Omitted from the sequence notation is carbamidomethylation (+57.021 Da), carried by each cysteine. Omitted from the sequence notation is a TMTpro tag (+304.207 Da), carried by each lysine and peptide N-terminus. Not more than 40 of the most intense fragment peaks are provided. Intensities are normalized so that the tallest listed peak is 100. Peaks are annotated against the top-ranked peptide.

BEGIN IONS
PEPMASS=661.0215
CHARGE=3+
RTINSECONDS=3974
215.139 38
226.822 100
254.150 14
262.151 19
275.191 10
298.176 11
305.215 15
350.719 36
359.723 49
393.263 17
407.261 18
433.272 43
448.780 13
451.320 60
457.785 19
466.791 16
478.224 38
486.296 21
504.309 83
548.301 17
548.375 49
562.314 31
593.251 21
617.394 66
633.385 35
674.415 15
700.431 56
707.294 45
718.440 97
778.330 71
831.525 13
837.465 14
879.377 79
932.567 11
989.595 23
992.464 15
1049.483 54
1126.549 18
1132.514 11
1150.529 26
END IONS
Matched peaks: 262.151 y2 +SR | 478.224 y4 +SE | 593.251 y5 +D | 707.294 y6 +N | 778.330 y7 +A | 879.377 y8 +T | 992.464 y9 +L | 1049.483 y10 +G | 1150.529 y11 +T | 433.272 b1 +Q | 504.309 b2 +A | 617.394 b3 +L | 718.440 b4 +T | 831.525 b5 +L | 932.567 b6 +T | 989.595 b7 +G | 1132.514 y11-H2O | 486.296 b2-H2O | 700.431 b4-H2O | 215.139 int LT | 305.215 cleaved tag
Possible peptides:
1. QALTLTGLTANDSESR, probability 0.99
Modifications: only the fixed ones
Elemental formula: C76[13C]7H142N22[15N]2O31
Monoisotopic mass: 1980.0448 Da
Precursor mass error: -1.1 ppm
Cleavages seen: 13 of 15
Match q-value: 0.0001
Protein: Hypothetical transmembrane ptotein yneE (yneE, Q6MLK6)
Observed mass: 1980.043 Da
Residues whose order the peaks leave open: S13-E14, S15-R16

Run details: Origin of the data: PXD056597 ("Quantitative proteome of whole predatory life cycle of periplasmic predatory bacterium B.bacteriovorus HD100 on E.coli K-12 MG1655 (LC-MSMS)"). The sample was obtained from Bdellovibrio bacteriovorus HD100. Recorded for this sample: strain: HD100 and K-12 MG1655; material: cell pellet; genotype: wild type; medium: Ca/HEPES buffer. Protein digestion was performed with trypsin. Mass spectrometer: Orbitrap Fusion Lumos.